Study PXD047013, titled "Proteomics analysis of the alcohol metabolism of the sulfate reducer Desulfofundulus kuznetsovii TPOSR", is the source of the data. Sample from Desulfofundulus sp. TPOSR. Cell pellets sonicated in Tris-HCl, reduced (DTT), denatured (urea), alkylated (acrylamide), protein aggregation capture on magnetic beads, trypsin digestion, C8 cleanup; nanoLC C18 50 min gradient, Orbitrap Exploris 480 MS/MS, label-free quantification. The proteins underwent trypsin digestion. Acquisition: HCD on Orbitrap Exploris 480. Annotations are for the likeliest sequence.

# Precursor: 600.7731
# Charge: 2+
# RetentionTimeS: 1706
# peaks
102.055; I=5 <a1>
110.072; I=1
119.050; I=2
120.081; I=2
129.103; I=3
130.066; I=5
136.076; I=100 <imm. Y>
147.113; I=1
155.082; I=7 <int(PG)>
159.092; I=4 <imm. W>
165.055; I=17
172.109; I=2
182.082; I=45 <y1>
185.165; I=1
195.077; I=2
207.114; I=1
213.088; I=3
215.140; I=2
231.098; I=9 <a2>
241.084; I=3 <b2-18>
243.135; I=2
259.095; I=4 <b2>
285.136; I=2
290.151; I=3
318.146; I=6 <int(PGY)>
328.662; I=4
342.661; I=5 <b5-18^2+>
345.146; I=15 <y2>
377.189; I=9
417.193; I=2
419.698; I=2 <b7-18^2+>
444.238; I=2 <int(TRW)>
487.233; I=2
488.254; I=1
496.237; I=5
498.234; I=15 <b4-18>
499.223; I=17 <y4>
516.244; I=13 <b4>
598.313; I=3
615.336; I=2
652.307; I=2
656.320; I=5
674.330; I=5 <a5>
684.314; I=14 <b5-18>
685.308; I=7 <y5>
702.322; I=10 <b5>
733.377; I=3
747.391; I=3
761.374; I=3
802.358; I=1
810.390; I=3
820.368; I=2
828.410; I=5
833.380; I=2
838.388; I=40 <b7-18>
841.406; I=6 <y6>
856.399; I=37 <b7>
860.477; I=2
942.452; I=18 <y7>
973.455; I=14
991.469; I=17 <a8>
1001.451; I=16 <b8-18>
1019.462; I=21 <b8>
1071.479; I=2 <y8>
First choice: EETRWPGYY
Chance of being right: 99%
Modifications: none; Calculated mass: 1199.5247 Da; Backbone bonds with an ion: 7 of 8; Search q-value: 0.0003; Observed mass: 1199.532 Da; Peptide ends: one end was not made by the enzyme; Residues the ladder does not order: P6-G7